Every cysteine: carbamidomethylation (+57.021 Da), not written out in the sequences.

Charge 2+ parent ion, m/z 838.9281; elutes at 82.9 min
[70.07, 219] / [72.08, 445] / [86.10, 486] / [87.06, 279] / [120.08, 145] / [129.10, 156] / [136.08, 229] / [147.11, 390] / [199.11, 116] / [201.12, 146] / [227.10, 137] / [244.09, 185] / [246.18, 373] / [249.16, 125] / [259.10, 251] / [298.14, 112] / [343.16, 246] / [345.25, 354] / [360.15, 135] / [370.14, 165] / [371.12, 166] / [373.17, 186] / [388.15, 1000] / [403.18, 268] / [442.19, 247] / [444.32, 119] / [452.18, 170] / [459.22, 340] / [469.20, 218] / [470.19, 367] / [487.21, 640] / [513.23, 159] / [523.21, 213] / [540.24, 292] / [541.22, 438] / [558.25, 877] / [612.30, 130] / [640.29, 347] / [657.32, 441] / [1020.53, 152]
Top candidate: SGNEVAVGFDEGAVVVK
Assignment confidence: 0.99
Alternative assignments: n/a
Formula: C73H117N19O26
Calculated mass: 1675.8417 Da
Explained intensity: 74%
From protein: Coatomer subunit beta' (CNAG_04074, J9VLV1)
Protein positions: 282-298
Observed mass: 1675.842 Da
Identified fragments: 147.11 is y1+, 246.18 is y2+, 345.25 is y3+, 444.32 is y4+, 1020.53 is y10+, 259.10 is b3+, 388.15 is b4+, 487.21 is b5+, 558.25 is b6+, 657.32 is b7+, 129.10 is y1-H2O+, 370.14 is b4-H2O+, 371.12 is b4-NH3+, 469.20 is b5-H2O+, 470.19 is b5-NH3+, 540.24 is b6-H2O+, 541.22 is b6-NH3+, 640.29 is b7-NH3+, 360.15 is a4+, 459.22 is a5+, 244.09 is internal NE, 343.16 is internal NEV, 72.08 is immonium V, 87.06 is immonium N, 120.08 is immonium F

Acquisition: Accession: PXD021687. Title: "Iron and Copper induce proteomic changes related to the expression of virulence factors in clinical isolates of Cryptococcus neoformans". The sample originates from Cryptococcus neoformans VNI. Sample details: strain: clinical isolate 2807 (VNI); material: cytoplasmic protein extract of yeast cells; medium: minimal medium. For digestion, trypsin was used. For these measurements the instrument was Q Exactive HF.